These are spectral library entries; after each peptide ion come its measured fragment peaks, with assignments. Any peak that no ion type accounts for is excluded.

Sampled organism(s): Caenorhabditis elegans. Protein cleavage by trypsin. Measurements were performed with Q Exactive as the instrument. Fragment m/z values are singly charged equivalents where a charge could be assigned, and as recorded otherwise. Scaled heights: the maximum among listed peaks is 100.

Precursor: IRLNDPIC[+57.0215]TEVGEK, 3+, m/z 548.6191
822.48 = 6 [b7], 822.36 = 47 [y7], 805.35 = 4 [y7-NH3], 794.49 = 5 [a7],
709.40 = 61 [b6], 662.33 = 18 [y6], 612.35 = 100 [b5], 594.33 = 12 [b5-H2O],
561.28 = 15 [y5], 497.32 = 3 [b4], 432.24 = 18 [y4], 355.21 = 3 [b6++],
346.69 = 2 [b6-NH3++], 333.18 = 16 [y3], 306.68 = 5 [b5++], 230.08 = 3 [internal ND],
147.11 = 19 [y1]
Posterior probability: 0.99

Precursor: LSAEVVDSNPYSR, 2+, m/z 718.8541
1236.58 = 13 [y11], 1165.55 = 6 [y10], 1036.51 = 50 [y9], 937.44 = 100 [y8],
838.36 = 53 [y7], 723.34 = 41 [y6], 636.32 = 3 [y5], 522.27 = 15 [y4],
505.25 = 4 [y4-NH3], 500.27 = 9 [b5], 472.28 = 7 [a5], 401.20 = 24 [b4],
387.19 = 10 [internal SAEV], 373.21 = 3 [a4], 300.16 = 5 [internal AEV], 288.12 = 17 [internal SAE],
254.15 = 22 [b3-H2O], 201.12 = 13 [b2], 201.09 = 14 [internal AE], 183.11 = 7 [b2-H2O],
173.13 = 6 [a2], 159.08 = 3 [internal SA]
Posterior probability: 0.99

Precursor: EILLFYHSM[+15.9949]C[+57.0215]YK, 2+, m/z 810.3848
1151.46 = 11 [y8], 1087.46 = 16 [y8-CH4SO], 1004.39 = 11 [y7], 841.33 = 12 [y6],
632.78 = 12 [y9++], 356.22 = 55 [b3], 243.13 = 100 [b2], 215.14 = 59 [a2],
147.11 = 26 [y1]
Posterior probability: 0.98

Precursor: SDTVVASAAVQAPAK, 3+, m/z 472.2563
913.51 = 6 [y10], 842.47 = 13 [y9], 684.40 = 44 [y7], 642.31 = 10 [b7-H2O],
613.37 = 46 [y6], 573.29 = 4 [b6], 514.30 = 45 [y5], 502.25 = 3 [b5],
497.27 = 31 [y5-NH3], 484.24 = 7 [b5-H2O], 403.18 = 12 [b4], 386.24 = 45 [y4],
385.17 = 19 [b4-H2O], 368.23 = 6 [y4-H2O], 315.20 = 100 [y3], 307.19 = 3 [y6++],
304.11 = 18 [b3], 300.19 = 5 [internal TVV], 299.17 = 11 [internal AVQ], 297.19 = 4 [y3-H2O],
286.10 = 20 [b3-H2O], 258.15 = 4 [internal VAS], 242.15 = 4 [internal AAV], 218.15 = 4 [y2],
203.07 = 22 [b2], 201.12 = 28 [y2-NH3], 200.14 = 71 [y2-H2O], 175.07 = 12 [a2],
147.11 = 30 [y1]
Posterior probability: 0.99